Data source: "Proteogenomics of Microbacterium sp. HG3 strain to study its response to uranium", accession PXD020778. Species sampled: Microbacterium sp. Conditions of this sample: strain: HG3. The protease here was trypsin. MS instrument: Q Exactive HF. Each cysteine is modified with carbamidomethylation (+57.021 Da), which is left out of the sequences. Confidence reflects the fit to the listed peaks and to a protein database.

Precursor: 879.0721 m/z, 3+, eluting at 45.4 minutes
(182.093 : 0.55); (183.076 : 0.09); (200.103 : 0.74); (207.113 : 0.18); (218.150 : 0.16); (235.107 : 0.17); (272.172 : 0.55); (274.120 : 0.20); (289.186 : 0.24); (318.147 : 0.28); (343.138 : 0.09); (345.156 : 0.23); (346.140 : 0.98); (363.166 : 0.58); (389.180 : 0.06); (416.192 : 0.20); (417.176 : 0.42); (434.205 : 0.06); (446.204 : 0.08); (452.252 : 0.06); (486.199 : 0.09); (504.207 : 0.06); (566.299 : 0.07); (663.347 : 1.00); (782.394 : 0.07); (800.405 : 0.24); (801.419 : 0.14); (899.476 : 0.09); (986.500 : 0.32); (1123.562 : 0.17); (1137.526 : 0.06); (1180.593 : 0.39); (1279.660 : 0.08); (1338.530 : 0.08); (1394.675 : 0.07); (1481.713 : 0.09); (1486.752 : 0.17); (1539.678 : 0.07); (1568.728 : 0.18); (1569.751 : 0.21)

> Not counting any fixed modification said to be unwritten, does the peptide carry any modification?
None.

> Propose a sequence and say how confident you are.
QAYASSWCLSSDVGHSVHPNYAAK
Reliability: very strong

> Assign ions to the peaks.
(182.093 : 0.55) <b2-H2O>; (183.076 : 0.09) <b2-NH3>; (200.103 : 0.74) <b2>; (207.113 : 0.18) <int AY-CO>; (218.150 : 0.16) <y2>; (235.107 : 0.17) <int AY>; (272.172 : 0.55) <none>; (274.120 : 0.20) <int SW>; (289.186 : 0.24) <y3>; (318.147 : 0.28) <none>; (343.138 : 0.09) <none>; (345.156 : 0.23) <b3-H2O>; (346.140 : 0.98) <b3-NH3>; (363.166 : 0.58) <b3>; (389.180 : 0.06) <none>; (416.192 : 0.20) <b4-H2O>; (417.176 : 0.42) <b4-NH3>; (434.205 : 0.06) <b4>; (446.204 : 0.08) <int PNYA>; (452.252 : 0.06) <y4>; (486.199 : 0.09) <none>; (504.207 : 0.06) <b5-NH3>; (566.299 : 0.07) <y5>; (663.347 : 1.00) <y6>; (782.394 : 0.07) <none>; (800.405 : 0.24) <y7>; (801.419 : 0.14) <none>; (899.476 : 0.09) <y8>; (986.500 : 0.32) <y9>; (1123.562 : 0.17) <y10>; (1137.526 : 0.06) <none>; (1180.593 : 0.39) <y11>; (1279.660 : 0.08) <y12>; (1338.530 : 0.08) <b12-H2O>; (1394.675 : 0.07) <y13>; (1481.713 : 0.09) <y14>; (1486.752 : 0.17) <none>; (1539.678 : 0.07) <none>; (1568.728 : 0.18) <y15>; (1569.751 : 0.21) <none>

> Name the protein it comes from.
M18 family aminopeptidase (PWF71_14280, A0AAJ5VA27, Microbacterium maritypicum), residues 298 to 321 (shared; other genes: 3).